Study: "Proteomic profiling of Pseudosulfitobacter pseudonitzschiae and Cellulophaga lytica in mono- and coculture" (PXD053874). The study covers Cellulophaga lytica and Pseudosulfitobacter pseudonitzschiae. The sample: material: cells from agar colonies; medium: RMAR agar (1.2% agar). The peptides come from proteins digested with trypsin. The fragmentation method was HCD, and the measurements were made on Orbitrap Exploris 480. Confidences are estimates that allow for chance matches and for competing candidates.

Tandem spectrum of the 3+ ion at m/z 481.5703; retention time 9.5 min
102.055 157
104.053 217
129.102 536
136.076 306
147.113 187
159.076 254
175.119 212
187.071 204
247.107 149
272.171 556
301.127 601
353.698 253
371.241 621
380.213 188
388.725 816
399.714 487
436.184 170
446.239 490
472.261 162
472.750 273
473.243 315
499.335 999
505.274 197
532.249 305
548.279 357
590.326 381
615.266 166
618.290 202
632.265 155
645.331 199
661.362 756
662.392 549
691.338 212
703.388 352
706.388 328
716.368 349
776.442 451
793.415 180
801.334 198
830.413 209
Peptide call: QYASAESPNGKYK
Posterior probability: 90%
Modifications: none; Formula: C63H95N17O22; Calculated monoisotopic mass: 1441.6838 Da; Share of listed intensity explained: 18%; Bonds covered: 3 of 12; Source protein: Dipeptidyl-peptidase IV (Celly_3275, F0RF75); Organism: Cellulophaga lytica; Measured neutral mass: 1441.689 Da; Residues whose order the peaks leave open: Q1-E6, P8-Y12
Fragment ions:
129.102  y(1)-H2O
706.388  y(6)
136.076  Imm-Y
532.249  y(10)-NH3++
353.698  y(6)++
147.113  y(1)
793.415  y(7)
102.055  Imm-E
632.265  b(6)-H2O